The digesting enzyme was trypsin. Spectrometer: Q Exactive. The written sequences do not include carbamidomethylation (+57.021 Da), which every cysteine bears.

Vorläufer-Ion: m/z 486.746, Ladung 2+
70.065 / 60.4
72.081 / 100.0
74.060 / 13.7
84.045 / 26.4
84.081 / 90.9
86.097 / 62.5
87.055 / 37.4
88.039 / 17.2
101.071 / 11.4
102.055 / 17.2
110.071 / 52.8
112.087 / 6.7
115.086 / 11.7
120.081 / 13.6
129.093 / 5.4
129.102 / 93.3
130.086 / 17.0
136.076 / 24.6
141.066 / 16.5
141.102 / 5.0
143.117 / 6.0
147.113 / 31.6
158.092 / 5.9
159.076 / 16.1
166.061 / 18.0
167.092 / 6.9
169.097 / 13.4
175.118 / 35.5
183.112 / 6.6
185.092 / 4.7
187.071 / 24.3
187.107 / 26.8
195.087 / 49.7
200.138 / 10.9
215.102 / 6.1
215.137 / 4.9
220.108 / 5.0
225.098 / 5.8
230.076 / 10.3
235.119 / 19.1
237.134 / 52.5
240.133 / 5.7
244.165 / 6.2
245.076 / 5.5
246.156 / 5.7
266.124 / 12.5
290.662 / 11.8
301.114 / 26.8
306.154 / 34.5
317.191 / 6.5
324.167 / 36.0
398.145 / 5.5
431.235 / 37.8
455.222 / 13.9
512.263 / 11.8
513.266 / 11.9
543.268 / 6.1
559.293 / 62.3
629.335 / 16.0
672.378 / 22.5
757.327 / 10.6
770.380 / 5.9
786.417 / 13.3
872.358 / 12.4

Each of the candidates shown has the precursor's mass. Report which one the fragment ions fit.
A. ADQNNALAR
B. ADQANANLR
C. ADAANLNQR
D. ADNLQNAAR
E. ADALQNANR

Candidate D, ADNLQNAAR.

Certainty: 99%
Matched peaks: {"y1": 175.12, "y2": 246.16, "y3": 317.19, "y4": 431.24, "y5": 559.29, "y6": 672.38, "y7": 786.42, "b2": 187.07, "b3": 301.11, "y1-NH3": 158.09, "a2": 159.08, "Q-NH3 immonium": 84.05, "L/I immonium": 86.10, "N immonium": 87.06, "D immonium": 88.04, "Q immonium": 101.07, "R-NH3 immonium": 112.09}